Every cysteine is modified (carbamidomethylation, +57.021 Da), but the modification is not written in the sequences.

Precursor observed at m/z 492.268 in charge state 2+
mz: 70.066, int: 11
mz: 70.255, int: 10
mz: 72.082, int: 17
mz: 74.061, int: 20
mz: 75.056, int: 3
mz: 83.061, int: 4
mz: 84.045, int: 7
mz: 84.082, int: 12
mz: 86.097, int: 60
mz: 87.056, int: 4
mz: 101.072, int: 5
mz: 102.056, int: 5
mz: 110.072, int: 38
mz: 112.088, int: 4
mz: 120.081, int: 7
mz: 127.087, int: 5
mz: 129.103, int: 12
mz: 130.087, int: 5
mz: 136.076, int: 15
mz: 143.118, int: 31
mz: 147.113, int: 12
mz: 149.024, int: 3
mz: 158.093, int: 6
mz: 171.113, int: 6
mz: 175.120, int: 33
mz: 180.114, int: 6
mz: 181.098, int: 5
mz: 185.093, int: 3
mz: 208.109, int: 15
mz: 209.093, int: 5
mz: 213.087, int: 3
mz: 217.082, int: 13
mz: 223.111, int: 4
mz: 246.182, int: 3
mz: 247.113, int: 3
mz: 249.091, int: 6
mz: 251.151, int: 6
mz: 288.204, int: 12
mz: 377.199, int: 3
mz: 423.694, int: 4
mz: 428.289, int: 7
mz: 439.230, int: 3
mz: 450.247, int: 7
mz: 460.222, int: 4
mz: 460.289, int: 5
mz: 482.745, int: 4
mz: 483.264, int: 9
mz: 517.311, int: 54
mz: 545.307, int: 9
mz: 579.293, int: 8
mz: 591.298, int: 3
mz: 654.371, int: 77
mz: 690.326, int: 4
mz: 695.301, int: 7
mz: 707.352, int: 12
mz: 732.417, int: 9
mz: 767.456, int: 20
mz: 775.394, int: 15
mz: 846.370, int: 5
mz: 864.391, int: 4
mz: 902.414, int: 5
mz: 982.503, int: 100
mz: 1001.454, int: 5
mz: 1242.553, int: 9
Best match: TDLHGTAIR (confidence 99%)
Mods: none
Calculated monoisotopic mass: 982.5196 Da
Explained intensity: 44%
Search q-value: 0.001
Observed mass: 982.521 Da
Order not fixed by the main ion series: T1-D2, T6-A7
Peak assignments:
| m/z | ion |
|---|---|
| 74.061 | a1 |
| 86.097 | immonium L/I |
| 110.072 | immonium H |
| 112.088 | immonium R-NH3 |
| 158.093 | y1-NH3 |
| 175.120 | y1 |
| 217.082 | b2 |
| 251.151 | int(LH) |
| 288.204 | y2 |
| 460.289 | y4 |
| 483.264 | prec-H2O++ |
| 517.311 | y5 |
| 654.371 | y6 |
| 767.456 | y7 |

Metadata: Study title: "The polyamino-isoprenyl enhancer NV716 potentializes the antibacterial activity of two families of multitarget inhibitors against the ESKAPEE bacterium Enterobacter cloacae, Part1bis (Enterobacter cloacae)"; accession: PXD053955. Sample organism: Enterobacter cloacae. Sample details: strain: ATCC 23355; material: cell lysate; extract: streptavidin enrichment of click-labelled proteins. The digest was prepared with trypsin. The instrument in this experiment was Q Exactive Plus. Fragment peaks have been charge-reduced to 1+ wherever their charge could be determined.